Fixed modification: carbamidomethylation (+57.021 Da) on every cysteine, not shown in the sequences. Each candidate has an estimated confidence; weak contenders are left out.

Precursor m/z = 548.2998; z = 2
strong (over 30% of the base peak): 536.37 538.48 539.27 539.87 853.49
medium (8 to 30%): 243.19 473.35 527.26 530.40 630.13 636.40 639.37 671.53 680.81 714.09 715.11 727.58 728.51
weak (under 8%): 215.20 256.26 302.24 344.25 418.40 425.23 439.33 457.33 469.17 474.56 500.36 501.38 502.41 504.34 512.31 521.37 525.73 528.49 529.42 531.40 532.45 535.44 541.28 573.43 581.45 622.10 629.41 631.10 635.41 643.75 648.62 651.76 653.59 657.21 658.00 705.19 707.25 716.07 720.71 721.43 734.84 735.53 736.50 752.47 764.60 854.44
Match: LETITLYDK - secure
PTMs: none | Formula: C50H82N10O17 | Bonds covered: 5 of 8 | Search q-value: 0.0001
Explained peaks: 539.27 is prec-H2O++, 853.49 is y(7)+, 538.48 is y(4)+, 530.40 is a(5)+, 639.37 is y(5)+, 243.19 is b(2)+, 671.53 is b(6)+, 854.44 is y(7)+ M+1, 752.47 is y(6)+, 215.20 is a(2)+, 425.23 is y(3)+, 344.25 is b(3)+, 439.33 is b(4)-H2O+, 457.33 is b(4)+

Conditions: The sample under study is from Magallana gigas. The study asks how hypoxia-reoxygenation stress changes mitochondrial function and the mitochondrial proteome and phosphoproteome of the hypoxia-tolerant Pacific oyster. Gill mitochondria from oysters exposed to normoxia (control), 24 h hypoxia, or hypoxia followed by 1 h reoxygenation were analysed. Total mitochondrial proteome (n=3 per condition) and phosphoprotein-enriched fractions (n=5 per condition) were measured. Conditions of this sample: material: gill mitochondria; extract: phosphoprotein-enriched mitochondrial proteins. Peptides were generated by digestion with trypsin. Fragment tolerance: 0.5 m/z.